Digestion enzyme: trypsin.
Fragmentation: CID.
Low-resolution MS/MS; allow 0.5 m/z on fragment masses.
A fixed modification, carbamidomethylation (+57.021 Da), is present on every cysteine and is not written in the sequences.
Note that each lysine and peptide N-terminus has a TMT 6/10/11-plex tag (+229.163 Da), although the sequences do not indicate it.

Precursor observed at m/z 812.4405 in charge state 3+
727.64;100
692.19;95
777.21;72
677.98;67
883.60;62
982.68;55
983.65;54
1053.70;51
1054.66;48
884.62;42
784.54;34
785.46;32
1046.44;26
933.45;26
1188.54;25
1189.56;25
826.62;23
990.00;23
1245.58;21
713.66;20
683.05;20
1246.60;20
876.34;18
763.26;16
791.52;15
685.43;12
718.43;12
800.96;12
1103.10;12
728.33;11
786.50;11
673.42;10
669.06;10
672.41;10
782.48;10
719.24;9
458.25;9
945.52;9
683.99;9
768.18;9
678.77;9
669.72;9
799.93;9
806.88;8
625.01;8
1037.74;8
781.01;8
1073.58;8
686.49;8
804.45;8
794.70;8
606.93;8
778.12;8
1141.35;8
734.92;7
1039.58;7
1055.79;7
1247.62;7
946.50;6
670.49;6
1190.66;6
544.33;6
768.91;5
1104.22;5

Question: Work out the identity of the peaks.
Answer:
y4+	458.25
y6+ +NI	685.43
y7+ +V	784.54
y8+ +V	883.60
y9+ +V	982.68
y10+ +A	1053.70
b3+ +EGQ	544.33
b4+ +Q	672.41
b6+ +LC	945.52
b7+ +Q	1073.58
b8+ +D	1188.54
b9+ +G	1245.58
b10++ +H	692.19
b11++ +A	727.64
b12++ +V	777.21
b13++ +V	826.62
b15++ +VN	933.45
b16++ +I	990.00
b10-H2O++	683.05
b11-H2O++	718.43
y8+ 13C	884.62
b9+ 13C	1246.60

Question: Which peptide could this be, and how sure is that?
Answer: EGQQLCQDGHAVVVNILIGR
P(correct): 99%

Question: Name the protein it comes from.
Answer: 2-hydroxyacyl-CoA lyase 2 (Ilvbl, Q8BU33), residues 603 to 622.

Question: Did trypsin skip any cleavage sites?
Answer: No site was missed.

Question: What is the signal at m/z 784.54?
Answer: Ion: y7+. m/z: 784.54. Corresponds to the last 7 residues (VNILIGR), charge 1+.

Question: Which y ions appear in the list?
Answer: y4, y6, y7, y8, y9 and y10.